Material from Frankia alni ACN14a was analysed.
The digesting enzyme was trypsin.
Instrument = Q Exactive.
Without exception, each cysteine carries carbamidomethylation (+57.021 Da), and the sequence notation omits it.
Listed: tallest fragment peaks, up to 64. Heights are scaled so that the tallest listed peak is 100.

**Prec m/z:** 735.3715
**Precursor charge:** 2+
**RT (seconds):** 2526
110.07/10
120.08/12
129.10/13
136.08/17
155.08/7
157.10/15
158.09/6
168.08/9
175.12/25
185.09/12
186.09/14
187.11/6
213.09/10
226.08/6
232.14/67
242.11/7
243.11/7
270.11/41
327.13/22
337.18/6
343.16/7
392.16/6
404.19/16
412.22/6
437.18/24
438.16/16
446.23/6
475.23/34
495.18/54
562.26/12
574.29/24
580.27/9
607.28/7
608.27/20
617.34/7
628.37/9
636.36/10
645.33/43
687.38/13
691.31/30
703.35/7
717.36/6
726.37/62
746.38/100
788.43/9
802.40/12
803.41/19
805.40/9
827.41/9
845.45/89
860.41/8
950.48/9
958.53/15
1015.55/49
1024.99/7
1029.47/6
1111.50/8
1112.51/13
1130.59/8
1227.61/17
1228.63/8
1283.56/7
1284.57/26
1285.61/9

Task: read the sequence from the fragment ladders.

For the precursor at m/z 735.3715 in charge state 2+, the neutral mass is 1468.728 Da.

Here is the y series, read from the C-terminus and starting from water plus a proton (19.018):
y1 175.12: +156.10 = R
y2 232.14: +57.02 = G
y4 404.19: +172.05 = a gap that fits D + G (order open)
y5 475.23: +71.04 = A
y6 574.29: +99.06 = V
y7 645.33: +71.04 = A
y8 746.38: +101.05 = T
y9 845.45: +99.07 = V
y10 958.53: +113.08 = L/I
y11 1015.55: +57.02 = G
y12 1130.59: +115.04 = D
Remaining mass between the last y ion and MH+: 339.15 = a stretch that the mass alone does not identify

b ladder (N-terminus first), start = proton (1.007):
b2 186.09: +185.08 = a gap that fits A + N, or G + Q (order open)
b3 243.11: +57.02 = G

Given the precursor mass, the b ion at 243.11 and the y ion at 1130.59 break bonds that are 97.04 apart: P

From these steps alone: (185.08 Da)GPDGLVTAVA(172.05 Da)GR. I and L are not distinguished.

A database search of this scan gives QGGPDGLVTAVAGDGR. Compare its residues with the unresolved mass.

Gap 185.08 -> QG (185.080)
Gap 172.05 -> GD (172.048)
Total: 1468.727 Da calculated, 1468.728 Da from the precursor.

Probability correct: 0.99
Fragment annotation: 175.12 y1, 232.14 y2, 404.19 y4, 475.23 y5, 574.29 y6, 645.33 y7, 746.38 y8, 845.45 y9, 958.53 y10, 1015.55 y11, 1130.59 y12, 186.09 b2, 243.11 b3, 168.08 b2-18, 226.08 b3-17, 437.18 b5-18, 438.16 b5-17, 495.18 b6-17, 607.28 b7-18, 608.27 b7-17, 158.09 a2, 726.37 parent-18(2+), 155.08 internal GP, 185.09 internal PD-28, 213.09 internal PD, 270.11 internal GPD, 327.13 internal GGPD, 343.16 internal VAGD